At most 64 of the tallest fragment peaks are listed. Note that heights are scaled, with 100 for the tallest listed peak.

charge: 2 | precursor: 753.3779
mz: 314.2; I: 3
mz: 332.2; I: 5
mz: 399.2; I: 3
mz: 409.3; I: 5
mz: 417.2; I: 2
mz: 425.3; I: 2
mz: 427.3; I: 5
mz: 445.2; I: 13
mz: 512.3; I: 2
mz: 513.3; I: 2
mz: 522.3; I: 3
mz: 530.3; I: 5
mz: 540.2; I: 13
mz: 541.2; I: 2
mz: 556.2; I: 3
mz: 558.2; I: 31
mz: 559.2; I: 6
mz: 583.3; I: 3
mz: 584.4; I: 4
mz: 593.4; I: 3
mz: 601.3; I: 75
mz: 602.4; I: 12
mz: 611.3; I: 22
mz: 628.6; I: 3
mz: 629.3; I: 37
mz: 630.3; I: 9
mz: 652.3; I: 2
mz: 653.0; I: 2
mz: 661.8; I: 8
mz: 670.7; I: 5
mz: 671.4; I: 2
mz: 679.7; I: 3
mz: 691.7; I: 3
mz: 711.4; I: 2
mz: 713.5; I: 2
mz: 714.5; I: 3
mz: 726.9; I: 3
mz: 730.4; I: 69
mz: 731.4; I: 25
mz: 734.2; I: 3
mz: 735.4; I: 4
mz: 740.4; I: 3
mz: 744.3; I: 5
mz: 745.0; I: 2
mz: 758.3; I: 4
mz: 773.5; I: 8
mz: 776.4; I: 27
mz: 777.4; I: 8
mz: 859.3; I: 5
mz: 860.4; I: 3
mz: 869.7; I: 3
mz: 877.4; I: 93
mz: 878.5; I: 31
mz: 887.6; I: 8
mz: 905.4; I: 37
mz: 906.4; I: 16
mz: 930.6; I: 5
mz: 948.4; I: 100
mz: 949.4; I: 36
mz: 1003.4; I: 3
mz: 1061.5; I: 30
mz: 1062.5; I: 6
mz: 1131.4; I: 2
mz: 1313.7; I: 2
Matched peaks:
601.3 → y5+
730.4 → y6+
877.4 → y7+
948.4 → y8+
1061.5 → y9+
332.2 → b3+
445.2 → b4+
558.2 → b5+
629.3 → b6+
776.4 → b7+
905.4 → b8+
1131.4 → b10+
583.3 → y5-H2O+
584.4 → y5-NH3+
314.2 → b3-H2O+
427.3 → b4-H2O+
540.2 → b5-H2O+
611.3 → b6-H2O+
758.3 → b7-H2O+
887.6 → b8-H2O+
1313.7 → b12-H2O+
417.2 → a4+
530.3 → a5+
559.2 → b5+ isotope
602.4 → y5+ isotope
630.3 → b6+ isotope
731.4 → y6+ isotope
777.4 → b7+ isotope
878.5 → y7+ isotope
906.4 → b8+ isotope
949.4 → y8+ isotope
1062.5 → y9+ isotope
Best candidate: N[Deamidated]SELLAFEPESIR 99%

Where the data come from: Organisms in this study: Bathymodiolus thermophilus and Bathymodiolus azoricus. Sample details: material: gill tissue. Protein digestion was performed with trypsin. Fragment tolerance: 0.5 m/z.